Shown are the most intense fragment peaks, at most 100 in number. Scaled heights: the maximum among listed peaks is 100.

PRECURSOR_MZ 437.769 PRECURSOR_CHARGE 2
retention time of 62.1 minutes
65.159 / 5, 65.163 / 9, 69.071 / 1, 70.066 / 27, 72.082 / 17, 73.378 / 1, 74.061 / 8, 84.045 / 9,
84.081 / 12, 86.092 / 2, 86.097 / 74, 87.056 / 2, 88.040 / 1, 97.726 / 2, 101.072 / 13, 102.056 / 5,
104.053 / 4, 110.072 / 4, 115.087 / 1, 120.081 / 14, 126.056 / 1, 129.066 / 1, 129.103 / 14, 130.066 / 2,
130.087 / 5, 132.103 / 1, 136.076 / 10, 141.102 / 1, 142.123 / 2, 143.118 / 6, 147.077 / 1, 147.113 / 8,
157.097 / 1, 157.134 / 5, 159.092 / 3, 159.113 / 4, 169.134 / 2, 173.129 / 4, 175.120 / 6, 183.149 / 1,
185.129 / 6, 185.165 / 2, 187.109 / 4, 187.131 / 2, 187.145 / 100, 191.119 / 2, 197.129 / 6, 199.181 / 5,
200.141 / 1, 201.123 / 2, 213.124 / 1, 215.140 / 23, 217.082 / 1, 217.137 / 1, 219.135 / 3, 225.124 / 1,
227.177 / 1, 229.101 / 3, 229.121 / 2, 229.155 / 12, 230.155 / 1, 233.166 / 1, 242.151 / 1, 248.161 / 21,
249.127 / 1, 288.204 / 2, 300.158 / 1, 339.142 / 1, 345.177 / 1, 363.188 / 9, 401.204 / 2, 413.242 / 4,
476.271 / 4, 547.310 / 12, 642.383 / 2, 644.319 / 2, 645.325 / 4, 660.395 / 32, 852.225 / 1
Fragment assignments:
y1 +K 147.113
y2 +T 248.161
y3 +D 363.188
y4 +I 476.271
y5 +A 547.310
y6 +L 660.395
b2 +TI 215.140
y1-H2O 129.103
y1-NH3 130.087
y3-H2O 345.177
y6-H2O 642.383
b2-H2O 197.129
a1 74.061
a2 187.145
internal LA-CO 157.134
internal LA 185.129
internal IL-CO 199.181
internal ID-CO 201.123
internal DT 217.082
internal IL 227.177
internal ID 229.121
internal AID 300.158
internal AIDT 401.204
internal LAID 413.242
imm(K-NH3) 84.081
imm(L/I) 86.097
imm(D) 88.040
Putative IDs:
1. TILAIDTK (0.99)
Matched intensity: 64%
Bonds covered: 6 of 7
Protein match: Uncharacterized protein (NEMVEDRAFT_v1g204742, A7S046)
Protein positions: 1361-1368
Neutral mass: 873.523 Da
Order not fixed by the main ion series: T1-I2

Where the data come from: Sample from Nematostella vectensis. Experimental condition: material: whole polyps (3 females pooled); strain: North Carolina population; treatment: control (20 °C, normal conditions). The proteins were cleaved with trypsin. Precursors were fragmented using HCD; instrument: Q Exactive.